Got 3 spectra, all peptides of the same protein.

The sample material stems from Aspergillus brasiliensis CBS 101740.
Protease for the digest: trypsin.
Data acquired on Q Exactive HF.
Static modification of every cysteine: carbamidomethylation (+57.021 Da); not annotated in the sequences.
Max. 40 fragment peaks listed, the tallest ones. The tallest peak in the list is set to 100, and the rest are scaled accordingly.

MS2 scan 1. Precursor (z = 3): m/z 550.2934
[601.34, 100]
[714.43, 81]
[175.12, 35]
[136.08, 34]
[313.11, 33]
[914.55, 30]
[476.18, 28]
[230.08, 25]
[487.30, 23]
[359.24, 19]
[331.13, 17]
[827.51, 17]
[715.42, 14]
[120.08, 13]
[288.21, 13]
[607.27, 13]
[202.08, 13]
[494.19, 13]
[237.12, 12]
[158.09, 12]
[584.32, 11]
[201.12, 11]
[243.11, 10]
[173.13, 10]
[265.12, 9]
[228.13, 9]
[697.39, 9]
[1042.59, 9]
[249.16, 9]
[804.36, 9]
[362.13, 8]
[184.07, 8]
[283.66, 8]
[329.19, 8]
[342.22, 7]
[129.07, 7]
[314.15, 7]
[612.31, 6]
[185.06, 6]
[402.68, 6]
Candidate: NDTYIQSLLNQALR (99%)
Annotation: 136.08 -> imm Y; 158.09 -> y1-NH3; 173.13 -> internal SL-CO; 175.12 -> y1; 201.12 -> internal SL; 202.08 -> a2; 228.13 -> internal LN; 230.08 -> b2; 237.12 -> internal TY-CO; 243.11 -> internal NQ; 265.12 -> internal TY; 288.21 -> y2; 313.11 -> b3-H2O; 314.15 -> internal NQA; 331.13 -> b3; 342.22 -> y3-NH3; 359.24 -> y3; 476.18 -> b4-H2O; 487.30 -> y4; 494.19 -> b4; 584.32 -> y5-NH3; 601.34 -> y5; 607.27 -> b5; 697.39 -> y6-NH3; 714.43 -> y6; 804.36 -> b7-H2O; 827.51 -> y7; 914.55 -> y8; 1042.59 -> y9

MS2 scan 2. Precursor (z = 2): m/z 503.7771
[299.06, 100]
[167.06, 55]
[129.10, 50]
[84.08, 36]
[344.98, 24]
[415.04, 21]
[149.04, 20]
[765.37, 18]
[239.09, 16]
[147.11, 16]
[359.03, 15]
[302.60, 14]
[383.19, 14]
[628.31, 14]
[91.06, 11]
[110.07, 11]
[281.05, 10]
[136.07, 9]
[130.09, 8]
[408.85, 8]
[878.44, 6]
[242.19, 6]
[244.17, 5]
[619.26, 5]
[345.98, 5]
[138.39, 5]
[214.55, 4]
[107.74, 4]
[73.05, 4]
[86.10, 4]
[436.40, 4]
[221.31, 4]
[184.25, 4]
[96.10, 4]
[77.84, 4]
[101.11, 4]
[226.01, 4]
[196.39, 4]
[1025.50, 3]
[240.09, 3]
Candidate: KLHFNGYK (98%)
Annotation: 84.08 -> imm K-NH3; 86.10 -> imm L/I; 101.11 -> a1; 110.07 -> imm H; 129.10 -> y1-H2O; 130.09 -> y1-NH3; 136.07 -> imm Y; 147.11 -> y1; 242.19 -> b2; 383.19 -> y6++; 628.31 -> y5; 765.37 -> y6; 878.44 -> y7

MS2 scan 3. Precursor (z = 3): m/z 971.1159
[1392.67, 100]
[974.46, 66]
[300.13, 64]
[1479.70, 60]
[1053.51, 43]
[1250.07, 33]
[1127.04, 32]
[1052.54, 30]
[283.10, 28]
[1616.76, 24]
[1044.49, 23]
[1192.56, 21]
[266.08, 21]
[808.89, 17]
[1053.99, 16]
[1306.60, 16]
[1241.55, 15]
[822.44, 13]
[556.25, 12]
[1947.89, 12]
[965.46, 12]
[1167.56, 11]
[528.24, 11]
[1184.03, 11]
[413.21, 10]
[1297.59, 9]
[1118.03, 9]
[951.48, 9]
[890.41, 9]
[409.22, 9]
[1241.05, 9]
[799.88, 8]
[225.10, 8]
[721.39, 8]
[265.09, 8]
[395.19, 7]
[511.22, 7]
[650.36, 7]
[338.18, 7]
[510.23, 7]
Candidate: NGQLDMFGTPAYHSPQDTETAQLAYR (99%)
Annotation: 225.10 -> internal HS; 283.10 -> b3-NH3; 300.13 -> b3; 338.18 -> y2; 409.22 -> y3; 413.21 -> b4; 510.23 -> b5-H2O; 511.22 -> b5-NH3; 528.24 -> b5; 556.25 -> internal PAYHS; 650.36 -> y5; 721.39 -> y6; 799.88 -> y14-H2O++; 808.89 -> y14++; 822.44 -> y7; 890.41 -> y15++; 951.48 -> y8; 965.46 -> y17-H2O++; 974.46 -> y17++; 1044.49 -> y19-H2O++; 1052.54 -> y9; 1053.51 -> y19++; 1118.03 -> y20-H2O++; 1127.04 -> y20++; 1167.56 -> y10; 1184.03 -> y21-NH3++; 1192.56 -> y21++; 1241.05 -> y22-H2O++; 1241.55 -> y22-NH3++; 1250.07 -> y22++; 1297.59 -> y23-H2O++; 1306.60 -> y23++; 1392.67 -> y12; 1479.70 -> y13; 1616.76 -> y14; 1947.89 -> y17

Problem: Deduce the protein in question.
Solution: Cholesterol oxidase (ASPBRDRAFT_204420, A0A1L9URA2).

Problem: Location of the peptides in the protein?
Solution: NGQLDMFGTPAYHSPQDTETAQLAYR (683-708), KLHFNGYK (825-832), NDTYIQSLLNQALR (1121-1134).

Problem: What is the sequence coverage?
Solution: They cover 4% of the protein, 48 of its 1305 residues.